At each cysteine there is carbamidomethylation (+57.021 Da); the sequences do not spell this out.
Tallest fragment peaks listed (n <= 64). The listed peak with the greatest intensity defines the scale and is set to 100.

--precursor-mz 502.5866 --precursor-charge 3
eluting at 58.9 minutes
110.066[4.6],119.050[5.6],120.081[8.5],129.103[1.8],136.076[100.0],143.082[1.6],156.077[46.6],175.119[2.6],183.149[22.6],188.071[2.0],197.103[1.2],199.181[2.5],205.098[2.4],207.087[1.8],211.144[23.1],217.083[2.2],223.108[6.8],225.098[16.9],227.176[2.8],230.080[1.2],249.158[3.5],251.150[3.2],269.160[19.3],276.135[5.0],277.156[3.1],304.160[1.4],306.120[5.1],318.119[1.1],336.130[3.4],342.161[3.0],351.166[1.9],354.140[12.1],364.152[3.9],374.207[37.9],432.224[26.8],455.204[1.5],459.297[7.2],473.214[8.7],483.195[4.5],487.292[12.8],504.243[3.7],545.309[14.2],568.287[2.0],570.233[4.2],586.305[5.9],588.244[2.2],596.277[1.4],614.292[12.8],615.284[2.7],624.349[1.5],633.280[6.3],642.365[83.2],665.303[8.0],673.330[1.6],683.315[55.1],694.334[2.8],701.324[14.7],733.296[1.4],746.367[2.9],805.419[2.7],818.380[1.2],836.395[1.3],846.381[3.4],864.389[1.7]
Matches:
1) HSEFISYPIYLH (0.99)
Mods: none
Calculated mass: 1504.7351 Da
Precursor error: +1.9 ppm
Matched intensity: 84%
Bond coverage: 9 of 11
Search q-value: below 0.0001
Protein's organism: Sordaria macrospora
Annotation: 136.076 (imm. Y); 642.365 (y(5)); 683.315 (b(6)-H2O); 156.077 (y(1)); 374.207 (int YPI); 432.224 (y(3)); 211.144 (int PI); 183.149 (int PI-CO); 269.160 (y(2)); 225.098 (b(2)); 701.324 (b(6)); 545.309 (y(4)); 487.292 (int PIYL); 614.292 (b(5)); 354.140 (b(3)); 120.081 (imm. F); 483.195 (b(4)-H2O); 364.152 (int SEF); 249.158 (int IY-CO); 846.381 (b(7)-H2O); 336.130 (b(3)-H2O); 251.150 (y(2)-H2O); 277.156 (int IY); 342.161 (b(6)-H2O 2+); 805.419 (y(6)); 217.083 (int SE); 351.166 (b(6) 2+); 207.087 (b(2)-H2O); 864.389 (b(7)); 673.330 (a(6)); 596.277 (b(5)-H2O); 836.395 (a(7)); 197.103 (a(2))

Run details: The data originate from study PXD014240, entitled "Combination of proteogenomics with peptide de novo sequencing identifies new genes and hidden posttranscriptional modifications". Sampled organism(s): Sordaria macrospora. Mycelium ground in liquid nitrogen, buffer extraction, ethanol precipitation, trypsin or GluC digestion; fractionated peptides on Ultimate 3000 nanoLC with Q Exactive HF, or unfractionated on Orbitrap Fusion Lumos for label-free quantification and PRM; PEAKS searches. Sample conditions: strain: R19027 (wild type); genotype: wild type; genome: PRJNA391581; material: mycelium; time: 7 days; medium: BMM liquid medium; method: trypsin digestion, pH 8. The sample was digested using trypsin.